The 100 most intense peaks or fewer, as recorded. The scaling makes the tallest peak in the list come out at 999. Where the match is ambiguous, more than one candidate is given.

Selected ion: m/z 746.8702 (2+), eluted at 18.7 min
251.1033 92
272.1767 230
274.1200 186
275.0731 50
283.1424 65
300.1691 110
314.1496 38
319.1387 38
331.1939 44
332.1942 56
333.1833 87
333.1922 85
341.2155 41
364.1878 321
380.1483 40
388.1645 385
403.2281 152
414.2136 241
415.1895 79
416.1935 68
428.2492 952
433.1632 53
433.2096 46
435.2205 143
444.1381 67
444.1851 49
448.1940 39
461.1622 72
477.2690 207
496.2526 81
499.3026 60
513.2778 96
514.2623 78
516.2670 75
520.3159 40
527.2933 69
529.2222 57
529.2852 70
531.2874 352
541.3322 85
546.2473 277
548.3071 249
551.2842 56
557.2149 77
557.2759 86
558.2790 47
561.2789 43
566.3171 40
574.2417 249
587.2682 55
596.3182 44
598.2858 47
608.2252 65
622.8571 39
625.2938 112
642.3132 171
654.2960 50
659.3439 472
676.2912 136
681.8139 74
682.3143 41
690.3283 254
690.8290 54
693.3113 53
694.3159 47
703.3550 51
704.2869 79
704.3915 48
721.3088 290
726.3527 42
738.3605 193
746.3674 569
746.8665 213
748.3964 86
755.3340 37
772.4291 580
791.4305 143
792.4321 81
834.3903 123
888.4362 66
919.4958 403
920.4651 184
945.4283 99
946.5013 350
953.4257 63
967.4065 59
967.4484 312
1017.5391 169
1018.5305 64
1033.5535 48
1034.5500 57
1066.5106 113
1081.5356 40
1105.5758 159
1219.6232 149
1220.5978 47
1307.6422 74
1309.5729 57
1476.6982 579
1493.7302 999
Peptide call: LC[Carbamidomethyl]NWFIQQANAK - 99%
Modifications: carbamidomethylation on C2 | Calculated monoisotopic mass: 1491.7293 Da | Matched intensity: 38% | Bond coverage: 9 of 11 | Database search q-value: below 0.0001 | Organism: Akkermansia muciniphila | Stretches of unproven order: N10-K12
Explained peaks:
332.1942  y3
403.2281  y4
531.2874  y5
659.3439  y6
772.4291  y7
919.4958  y8
1105.5758  y9
1219.6232  y10
690.3283  y11++
274.1200  b2
388.1645  b3
574.2417  b4
721.3088  b5
834.3903  b6
514.2623  y5-NH3
642.3132  y6-NH3
681.8139  y11-NH3++
557.2149  b4-NH3
704.2869  b5-NH3
945.4283  b7-NH3
546.2473  a4
693.3113  a5
738.3605  precursor-NH3++
746.8665  precursor++
448.1940  NWF internal
461.1622  C[Carbamidomethyl]NW internal
561.2789  NWFI internal
608.2252  C[Carbamidomethyl]NWF internal
682.3143  y11-NH3++ isotope
690.8290  y11++ isotope
694.3159  a5 isotope
Probable co-eluting peptide: AAGNFIESYIPPSK, charge 2, m/z 747.38; its peaks: y3 331.1939, y4 428.2492, y5 541.3322, y6 704.3915, y7 791.4305, y8 920.4651, y9 1033.5535, b10 1066.5106

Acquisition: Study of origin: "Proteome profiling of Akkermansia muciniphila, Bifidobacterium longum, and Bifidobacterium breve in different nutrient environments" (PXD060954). The sample originates from Akkermansia muciniphila ATCC BAA-835. Recorded for this sample: strain: ATCC BAA-835; treatment: monoculture; medium: BHI base medium; material: cell pellet; time: 24 h. Proteins were cut into peptides with trypsin. Instrument | timsTOF Pro.